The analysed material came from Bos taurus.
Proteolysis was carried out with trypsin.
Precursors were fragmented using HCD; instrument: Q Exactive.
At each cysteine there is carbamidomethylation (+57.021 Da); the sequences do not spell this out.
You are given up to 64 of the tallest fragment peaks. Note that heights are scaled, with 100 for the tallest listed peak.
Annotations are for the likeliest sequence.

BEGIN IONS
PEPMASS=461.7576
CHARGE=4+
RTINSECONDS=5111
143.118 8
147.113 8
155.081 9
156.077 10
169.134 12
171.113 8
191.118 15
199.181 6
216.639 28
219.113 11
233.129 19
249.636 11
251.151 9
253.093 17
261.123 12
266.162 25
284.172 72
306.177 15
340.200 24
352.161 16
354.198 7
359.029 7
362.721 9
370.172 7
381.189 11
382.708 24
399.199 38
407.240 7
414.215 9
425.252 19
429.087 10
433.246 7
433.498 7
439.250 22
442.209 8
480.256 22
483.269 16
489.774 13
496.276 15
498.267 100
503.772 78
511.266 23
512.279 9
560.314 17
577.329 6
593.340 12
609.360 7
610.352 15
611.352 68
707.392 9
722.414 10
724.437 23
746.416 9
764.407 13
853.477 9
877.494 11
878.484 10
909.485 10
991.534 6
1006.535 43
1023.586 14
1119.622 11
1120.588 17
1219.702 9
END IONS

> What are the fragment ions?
{"y1 +K": 147.113, "y2 +H": 284.172, "y3 +D": 399.199, "y4 +V": 498.267, "y4 2+": 249.636, "y5 +L": 611.352, "y5 2+": 306.177, "y6 +L": 724.437, "y6 2+": 362.721, "y7 +E": 853.477, "y9 +GL": 1023.586, "y11 +PV": 1219.702, "y11 2+": 610.352, "y11 3+": 407.240, "y15 3+": 577.329, "y15 4+": 433.246, "b10": 991.534, "b10 2+": 496.276, "b11 +E": 1120.588, "y2-H2O": 266.162, "y3-H2O": 381.189, "y4-H2O": 480.256, "y5-H2O": 593.340, "int GL-CO": 143.118, "int GP": 155.081, "int GL": 171.113, "int PY-CO": 233.129, "int LH": 251.151, "int DH": 253.093, "int PY": 261.123, "int VDH": 352.161, "int YLH": 414.215, "int PYLH": 511.266, "int PVGLEL": 609.360, "int PYLHPV": 707.392, "y15 4+ isotope": 433.498}

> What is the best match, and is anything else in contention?
GGPYLHPVGLELLVDHK, 99%